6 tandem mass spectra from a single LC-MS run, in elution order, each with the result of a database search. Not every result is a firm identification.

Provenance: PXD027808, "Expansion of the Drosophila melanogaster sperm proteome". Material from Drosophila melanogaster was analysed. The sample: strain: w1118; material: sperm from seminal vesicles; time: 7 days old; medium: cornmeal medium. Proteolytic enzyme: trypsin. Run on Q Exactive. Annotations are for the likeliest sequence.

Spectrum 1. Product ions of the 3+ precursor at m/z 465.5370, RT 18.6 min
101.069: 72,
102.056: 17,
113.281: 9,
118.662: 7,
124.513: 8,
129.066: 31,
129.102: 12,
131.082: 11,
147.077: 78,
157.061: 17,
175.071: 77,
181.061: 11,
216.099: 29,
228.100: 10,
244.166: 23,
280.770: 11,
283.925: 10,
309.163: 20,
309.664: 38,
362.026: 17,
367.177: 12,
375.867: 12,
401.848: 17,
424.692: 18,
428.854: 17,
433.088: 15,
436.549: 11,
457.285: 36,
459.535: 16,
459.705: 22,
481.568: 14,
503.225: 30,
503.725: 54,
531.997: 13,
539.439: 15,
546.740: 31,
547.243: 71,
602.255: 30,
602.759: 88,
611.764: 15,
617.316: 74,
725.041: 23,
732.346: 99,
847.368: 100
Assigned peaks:
* 244.166 = y2
* 457.285 = y4
* 617.316 = y5
* 309.163 = y5^2
* 732.346 = y6
* 847.368 = y7
* 459.705 = y8^2
* 503.225 = y9^2
* 546.740 = y10^2
* 175.071 = b2
* 129.102 = y1-18
* 602.255 = y11-17^2
* 157.061 = b2-18
* 147.077 = a2
* 459.535 = prec-18^3
* 216.099 = internal-SQ
* 101.069 = immonium Q
Call: SSQSSADDC[Carbamidomethyl]GRPK
Reliability: very high
Next best: none in contention
Matched intensity: 57%
Bonds covered: 9 of 12
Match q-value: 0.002
Observed mass: 1393.589 Da
Residues whose order the peaks leave open: G10-R11, P12-K13

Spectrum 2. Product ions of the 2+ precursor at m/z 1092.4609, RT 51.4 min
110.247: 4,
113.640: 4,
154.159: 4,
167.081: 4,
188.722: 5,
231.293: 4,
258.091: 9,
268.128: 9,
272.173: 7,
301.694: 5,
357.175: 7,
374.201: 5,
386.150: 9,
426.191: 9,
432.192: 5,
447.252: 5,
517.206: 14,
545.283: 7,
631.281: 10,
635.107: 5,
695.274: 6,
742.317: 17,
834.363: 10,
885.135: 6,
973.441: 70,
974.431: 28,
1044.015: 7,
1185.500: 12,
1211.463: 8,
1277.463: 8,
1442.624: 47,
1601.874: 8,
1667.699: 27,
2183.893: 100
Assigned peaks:
* 272.173 = y2
* 545.283 = y4
* 973.441 = y8
* 1185.500 = y10
* 1442.624 = y12
* 1667.699 = y14
* 834.363 = y14^2
* 357.175 = b4
* 517.206 = b5
* 742.317 = b7
* 1211.463 = b11
* 167.081 = b2-18
* 268.128 = b3-18
* 258.091 = internal-C[Carbamidomethyl]P
* 386.150 = internal-C[Carbamidomethyl]PQ
Call: PSTAC[Carbamidomethyl]PQPC[Carbamidomethyl]PDPSEDLC[Carbamidomethyl]PR
Reliability: high
Next best: none in contention
Matched intensity: 53%
Bonds covered: 7 of 18
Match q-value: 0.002
Protein: AT20732p (Dmel\CG33340, Q8IMW8)
Observed mass: 2182.907 Da
Residues whose order the peaks leave open: P1-A4, P6-Q7, P8-C9, P10-D11, P12-D15, L16-C17, P18-R19

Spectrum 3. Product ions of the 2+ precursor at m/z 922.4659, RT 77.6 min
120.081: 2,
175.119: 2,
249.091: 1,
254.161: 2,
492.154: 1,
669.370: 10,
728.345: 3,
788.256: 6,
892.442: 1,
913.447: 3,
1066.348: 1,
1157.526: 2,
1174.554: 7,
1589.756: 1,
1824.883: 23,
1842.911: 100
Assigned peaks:
* 175.119 = y1
* 669.370 = y5
* 1589.756 = y13
* 254.161 = b2
* 1174.554 = b10
* 1157.526 = b10-17
* 913.447 = prec-17^2
* 1842.911 = prec
* 120.081 = immonium F
Call: RPATQDNLYDFFISR isolated at M+1
Reliability: low
Next best: none in contention
Observed mass: 1842.917 Da (M+1 peak)

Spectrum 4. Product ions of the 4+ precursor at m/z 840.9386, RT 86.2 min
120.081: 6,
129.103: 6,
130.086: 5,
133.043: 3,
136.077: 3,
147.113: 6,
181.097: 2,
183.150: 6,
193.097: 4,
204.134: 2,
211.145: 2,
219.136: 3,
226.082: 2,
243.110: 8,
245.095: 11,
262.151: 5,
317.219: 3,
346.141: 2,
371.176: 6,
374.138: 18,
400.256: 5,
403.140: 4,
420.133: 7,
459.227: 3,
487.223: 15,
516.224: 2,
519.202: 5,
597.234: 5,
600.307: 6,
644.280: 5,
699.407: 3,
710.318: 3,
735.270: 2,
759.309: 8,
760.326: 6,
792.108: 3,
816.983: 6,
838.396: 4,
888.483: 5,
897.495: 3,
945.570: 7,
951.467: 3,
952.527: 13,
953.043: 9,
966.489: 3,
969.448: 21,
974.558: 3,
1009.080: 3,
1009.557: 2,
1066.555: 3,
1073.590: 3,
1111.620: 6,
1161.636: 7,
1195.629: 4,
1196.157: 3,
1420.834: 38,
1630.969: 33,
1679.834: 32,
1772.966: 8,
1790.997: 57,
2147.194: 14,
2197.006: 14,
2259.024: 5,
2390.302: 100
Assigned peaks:
* 147.113 = y1
* 699.407 = y6
* 974.558 = y8
* 1111.620 = y9
* 1420.834 = y12
* 1630.969 = y14
* 1790.997 = y15
* 952.527 = y16^2
* 1009.080 = y17^2
* 1073.590 = y18^2
* 2390.302 = y20
* 1195.629 = y20^2
* 243.110 = b2
* 403.140 = b3
* 516.224 = b4
* 644.280 = b5
* 759.309 = b6
* 969.448 = b8
* 129.103 = y1-18
* 130.086 = y1-17
* 1772.966 = y15-18
* 226.082 = b2-17
* 183.150 = internal-PL-28
* 211.145 = internal-PL
* 245.095 = internal-PM[Oxidation]
* 371.176 = internal-IC[Carbamidomethyl]P
* 374.138 = internal-PM[Oxidation]E
* 487.223 = internal-LPM[Oxidation]E
* 600.307 = internal-PM[Oxidation]ELI
* 120.081 = immonium F
* 133.043 = immonium C(cam)
Call: NQC[Carbamidomethyl]LQDPLPM[Oxidation]ELIC[Carbamidomethyl]PLPVIHFKPVENLK isolated at M+2
Reliability: moderate
Next best: NQC[Carbamidomethyl]LQDPLP[Oxidation]MELIC[Carbamidomethyl]PLPVIHFKPVENLK isolated at M+2 [very low]
Observed mass: 3359.725 Da (M+2 peak)

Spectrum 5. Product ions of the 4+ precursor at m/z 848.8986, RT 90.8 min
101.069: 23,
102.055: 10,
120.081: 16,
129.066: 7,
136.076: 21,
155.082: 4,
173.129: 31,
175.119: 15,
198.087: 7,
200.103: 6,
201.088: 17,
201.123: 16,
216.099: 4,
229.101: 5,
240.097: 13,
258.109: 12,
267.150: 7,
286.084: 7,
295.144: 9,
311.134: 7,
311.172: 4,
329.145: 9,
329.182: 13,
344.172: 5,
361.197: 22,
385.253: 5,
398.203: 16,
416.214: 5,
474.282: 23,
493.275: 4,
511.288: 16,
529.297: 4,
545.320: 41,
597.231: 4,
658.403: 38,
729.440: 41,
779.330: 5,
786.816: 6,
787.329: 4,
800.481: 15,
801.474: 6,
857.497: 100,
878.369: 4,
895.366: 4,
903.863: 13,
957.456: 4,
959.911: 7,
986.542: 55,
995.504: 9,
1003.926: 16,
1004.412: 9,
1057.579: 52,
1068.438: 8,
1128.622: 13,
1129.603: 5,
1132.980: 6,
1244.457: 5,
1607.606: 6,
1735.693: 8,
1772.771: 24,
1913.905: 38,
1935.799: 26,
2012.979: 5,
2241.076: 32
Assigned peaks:
* 175.119 = y1
* 361.197 = y2
* 474.282 = y3
* 545.320 = y4
* 658.403 = y5
* 729.440 = y6
* 800.481 = y7
* 857.497 = y8
* 986.542 = y9
* 1057.579 = y10
* 1128.622 = y11
* 201.123 = b2
* 329.182 = b3
* 416.214 = b4
* 529.297 = b5
* 1772.771 = b16
* 1003.926 = b18^2
* 344.172 = y2-17
* 311.172 = b3-18
* 398.203 = b4-18
* 511.288 = b5-18
* 878.369 = b16-17^2
* 173.129 = a2
* 129.066 = internal-GA
* 198.087 = internal-QS-18
* 200.103 = internal-QA
* 201.088 = internal-AE
* 216.099 = internal-QS
* 240.097 = internal-EQ-18
* 258.109 = internal-EQ
* 329.145 = internal-VDN
* 101.069 = immonium Q
* 102.055 = immonium E
* 136.076 = immonium Y
Call: SLQSIGC[Carbamidomethyl]SEVHVDNMDYAEQAAEGAALAIWR isolated at M+1
Reliability: high
Next best: none in contention
Matched intensity: 72%
Bonds covered: 17 of 30
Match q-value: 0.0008
Protein: Cytosol aminopeptidase (S-Lap3, Q961W5)
Observed mass: 3391.565 Da (M+1 peak)
Residues whose order the peaks leave open: S1-L2, G6-D16, Y17-A18, E19-Q20

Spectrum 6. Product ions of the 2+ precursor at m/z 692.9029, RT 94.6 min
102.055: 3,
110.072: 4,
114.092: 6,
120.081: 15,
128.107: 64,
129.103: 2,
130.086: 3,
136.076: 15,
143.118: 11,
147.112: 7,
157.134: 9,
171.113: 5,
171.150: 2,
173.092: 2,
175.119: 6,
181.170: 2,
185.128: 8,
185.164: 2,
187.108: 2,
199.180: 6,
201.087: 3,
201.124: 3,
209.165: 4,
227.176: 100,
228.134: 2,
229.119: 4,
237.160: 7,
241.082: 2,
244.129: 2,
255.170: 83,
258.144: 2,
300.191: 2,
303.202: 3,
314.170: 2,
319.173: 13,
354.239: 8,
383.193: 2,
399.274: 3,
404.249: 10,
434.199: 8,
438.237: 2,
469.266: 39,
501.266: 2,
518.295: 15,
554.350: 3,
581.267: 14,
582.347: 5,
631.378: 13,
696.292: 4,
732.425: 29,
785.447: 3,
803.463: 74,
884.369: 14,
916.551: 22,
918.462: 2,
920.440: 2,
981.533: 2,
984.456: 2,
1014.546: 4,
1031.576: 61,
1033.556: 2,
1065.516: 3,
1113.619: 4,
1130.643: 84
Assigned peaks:
* 147.112 = y1
* 303.202 = y3
* 404.249 = y4
* 518.295 = y5
* 631.378 = y6
* 732.425 = y7
* 803.463 = y8
* 916.551 = y9
* 1031.576 = y10
* 1130.643 = y11
* 255.170 = b2
* 354.239 = b3
* 469.266 = b4
* 582.347 = b5
* 129.103 = y1-18
* 130.086 = y1-17
* 501.266 = y5-17
* 785.447 = y8-18
* 1014.546 = y10-17
* 1113.619 = y11-17
* 237.160 = b2-18
* 128.107 = a1
* 227.176 = a2
* 157.134 = internal-IA-28
* 173.092 = internal-AT
* 185.128 = internal-IA
* 201.124 = internal-DI-28
* 228.134 = internal-LN
* 229.119 = internal-DI
* 258.144 = internal-TGV
* 314.170 = internal-VVD
Call: [Acetyl]-LVVDIATLNTGVK
Reliability: moderate
Next best: none in contention
Observed mass: 1383.791 Da